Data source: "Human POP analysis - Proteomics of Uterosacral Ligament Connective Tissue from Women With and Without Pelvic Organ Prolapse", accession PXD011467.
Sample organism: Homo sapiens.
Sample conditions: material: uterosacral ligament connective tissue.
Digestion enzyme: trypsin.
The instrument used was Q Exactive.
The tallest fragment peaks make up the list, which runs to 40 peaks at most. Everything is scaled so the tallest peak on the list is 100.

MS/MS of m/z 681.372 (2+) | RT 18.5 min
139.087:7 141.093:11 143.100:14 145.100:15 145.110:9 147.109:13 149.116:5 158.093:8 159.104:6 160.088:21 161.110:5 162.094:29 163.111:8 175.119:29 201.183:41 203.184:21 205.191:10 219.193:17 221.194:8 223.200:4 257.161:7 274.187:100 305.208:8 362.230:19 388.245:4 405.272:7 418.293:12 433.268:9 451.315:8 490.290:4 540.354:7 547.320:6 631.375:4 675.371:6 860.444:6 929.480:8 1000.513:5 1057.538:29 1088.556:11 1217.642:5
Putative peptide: (+304.21)-GAGGQGQLDVR - secure
Mods: an iTRAQ 8-plex tag on the N-terminus
Molecular formula: C49[13C]7H96N19[15N]O19
Calculated mass: 1360.7366 Da
Backbone bonds with an ion: 8 of 10
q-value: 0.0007
From protein: Filamin-C (FLNC, Q14315)
Organism: Homo sapiens
Ions assigned:
y1: 175.119
y2: 274.187
y9: 929.480
y10: 1000.513
b1: 362.230
b2: 433.268
b3: 490.290
b4: 547.320
b5: 675.371
b7: 860.444
b9: 1088.556
y1-NH3: 158.093
y2-NH3: 257.161
a2: 405.272